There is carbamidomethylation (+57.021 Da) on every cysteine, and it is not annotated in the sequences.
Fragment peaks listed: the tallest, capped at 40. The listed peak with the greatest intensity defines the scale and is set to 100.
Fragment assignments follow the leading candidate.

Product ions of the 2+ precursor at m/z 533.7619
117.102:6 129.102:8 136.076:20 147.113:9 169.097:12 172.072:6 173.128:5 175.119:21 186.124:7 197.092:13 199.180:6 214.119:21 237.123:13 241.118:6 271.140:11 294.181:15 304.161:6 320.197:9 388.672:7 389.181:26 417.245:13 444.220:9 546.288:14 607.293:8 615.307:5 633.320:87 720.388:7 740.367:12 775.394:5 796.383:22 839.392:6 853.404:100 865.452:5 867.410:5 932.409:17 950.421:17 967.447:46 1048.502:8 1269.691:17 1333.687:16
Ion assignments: immonium Y (136.08); internal NG (172.07); y1+ (175.12); a2+ (186.12); b2-NH3+ (197.09); b2+ (214.12); b3+ (271.14); y2+ (304.16); y3+ (417.25); y4+ (546.29); y5-H2O+ (615.31); y5+ (633.32); y6+ (796.38); y7+ (853.40); y8-NH3+ (950.42); y8+ (967.45)
Rank 1: VNGYSEIER (secure, 99%)
Modified residues: none | Theoretical neutral mass: 1065.5091 Da | Precursor mass error: +0.1 ppm | Matched intensity: 63% | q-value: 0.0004 | Measured neutral mass: 1065.509 Da

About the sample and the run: The biological material was derived from Nicotiana benthamiana. Sample conditions: material: leaf nuclear fractions and isolated Cajal bodies; extract: fluorescence-activated sorted nuclei and particles, crosslink reversed; method: label-free, Orbitrap Exploris 480, top20 HCD; pooled peak list. For digestion, trypsin was used. Fragments with a clear isotope pattern were recalculated as singly charged ions.